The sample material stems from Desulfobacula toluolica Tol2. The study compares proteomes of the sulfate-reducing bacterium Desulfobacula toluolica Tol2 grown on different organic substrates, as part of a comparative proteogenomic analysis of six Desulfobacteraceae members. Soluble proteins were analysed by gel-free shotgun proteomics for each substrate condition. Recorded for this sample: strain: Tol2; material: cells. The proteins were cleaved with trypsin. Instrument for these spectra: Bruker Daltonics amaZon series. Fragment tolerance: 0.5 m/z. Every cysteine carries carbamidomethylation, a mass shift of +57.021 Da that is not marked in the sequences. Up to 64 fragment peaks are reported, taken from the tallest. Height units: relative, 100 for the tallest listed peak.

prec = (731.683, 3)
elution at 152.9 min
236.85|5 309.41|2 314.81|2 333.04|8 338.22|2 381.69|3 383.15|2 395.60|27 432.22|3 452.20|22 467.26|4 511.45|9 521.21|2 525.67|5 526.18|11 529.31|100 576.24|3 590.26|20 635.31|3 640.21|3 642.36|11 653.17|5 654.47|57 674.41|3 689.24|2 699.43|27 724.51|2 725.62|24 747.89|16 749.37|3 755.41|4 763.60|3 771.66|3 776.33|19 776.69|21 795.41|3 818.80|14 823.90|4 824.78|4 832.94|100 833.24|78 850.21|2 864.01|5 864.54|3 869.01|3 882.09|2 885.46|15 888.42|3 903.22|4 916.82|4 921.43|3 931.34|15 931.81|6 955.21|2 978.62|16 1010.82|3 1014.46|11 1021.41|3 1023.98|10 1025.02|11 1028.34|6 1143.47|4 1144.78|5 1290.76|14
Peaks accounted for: {"333.04": "y2", "395.60": "b7^2", "432.22": "y3", "452.20": "b8^2", "467.26": "b4", "525.67": "b9^2", "529.31": "y4", "590.26": "b10^2", "635.31": "b6-H2O", "642.36": "y5", "653.17": "b6", "654.47": "b11^2", "699.43": "y6", "725.62": "prec-H2O^3", "747.89": "b12^2", "776.69": "b13^2", "823.90": "b14-H2O^2", "832.94": "b14^2", "864.01": "y14^2", "885.46": "y7", "921.43": "y15^2", "931.34": "b16^2", "1014.46": "y8", "1023.98": "b17^2", "1143.47": "y9", "1290.76": "y10"}
Top hit: HVDDSVHLFEEWGLPVWK
Certainty: secure, 99%
Modified residues: none | Monoisotopic mass: 2192.0691 Da | Share of listed intensity explained: 67% | Observed mass: 2192.027 Da | Order not shown by the fragments: H1-D3, S5-V6